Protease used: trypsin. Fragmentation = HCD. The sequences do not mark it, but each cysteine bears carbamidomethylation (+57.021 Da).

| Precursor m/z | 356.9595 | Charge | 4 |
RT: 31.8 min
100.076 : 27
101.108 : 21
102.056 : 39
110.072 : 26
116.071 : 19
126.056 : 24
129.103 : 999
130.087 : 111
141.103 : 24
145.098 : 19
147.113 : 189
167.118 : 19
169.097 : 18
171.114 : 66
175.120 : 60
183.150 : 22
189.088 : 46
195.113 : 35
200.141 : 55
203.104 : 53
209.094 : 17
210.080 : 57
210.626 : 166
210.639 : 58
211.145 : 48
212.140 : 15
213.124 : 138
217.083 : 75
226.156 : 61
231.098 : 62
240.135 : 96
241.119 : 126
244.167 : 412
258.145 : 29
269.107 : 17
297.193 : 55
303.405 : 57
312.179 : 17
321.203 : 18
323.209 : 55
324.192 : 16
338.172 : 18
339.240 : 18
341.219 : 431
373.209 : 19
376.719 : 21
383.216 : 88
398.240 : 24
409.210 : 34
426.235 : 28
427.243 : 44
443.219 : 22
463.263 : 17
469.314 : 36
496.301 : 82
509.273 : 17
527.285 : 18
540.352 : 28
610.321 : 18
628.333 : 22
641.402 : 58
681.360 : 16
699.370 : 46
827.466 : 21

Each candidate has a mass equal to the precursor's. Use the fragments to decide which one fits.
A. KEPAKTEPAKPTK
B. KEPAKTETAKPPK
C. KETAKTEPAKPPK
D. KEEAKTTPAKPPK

Option: B; peptide: KEPAKTETAKPPK. Matched b and y ions by option: 5 for A, 10 for B, 7 for C and 7 for D.

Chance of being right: 98%
Labelled peaks: 101.108: a1, 102.056: immonium E, 129.103: y1-H2O, 130.087: y1-NH3, 147.113: y1, 169.097: b3-H2O 2+, 171.114: y3 2+, 226.156: y2-H2O, 240.135: b2-H2O, 241.119: b2-NH3, 244.167: y2, 258.145: b2, 297.193: int. PAK, 321.203: y6 2+, 323.209: y3-H2O, 324.192: y3-NH3, 338.172: b3-NH3, 341.219: y3, 376.719: y7-H2O 2+, 398.240: a4, 409.210: b4-NH3, 426.235: b4, 427.243: y8-H2O 2+, 469.314: y4, 527.285: int. PAKTE, 540.352: y5, 628.333: int. PAKTET, 641.402: y6